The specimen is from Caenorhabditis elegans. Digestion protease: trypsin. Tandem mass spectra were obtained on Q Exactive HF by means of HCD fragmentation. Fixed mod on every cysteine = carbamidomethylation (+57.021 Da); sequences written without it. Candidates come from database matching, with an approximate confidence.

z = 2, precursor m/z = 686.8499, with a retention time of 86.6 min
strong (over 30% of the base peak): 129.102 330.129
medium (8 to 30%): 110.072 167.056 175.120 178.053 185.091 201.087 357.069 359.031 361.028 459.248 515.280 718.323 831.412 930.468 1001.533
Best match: AEEIVISGN(deam)FHR (90%)
Monoisotopic mass: 1371.6783 Da
Bonds covered: 6 of 11
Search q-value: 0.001
Protein: Large ribosomal subunit protein uL13 (rpl-13A, Q27389)
Measured neutral mass: 1371.685 Da
Order not fixed by the main ion series: A1-E2, I4-V5, S7-N9, F10-H11
Marked peaks: 175.120 [y1]; 459.248 [y3]; 718.323 [y6]; 831.412 [y7]; 201.087 [b2]; 330.129 [b3]; 110.072 [H immonium]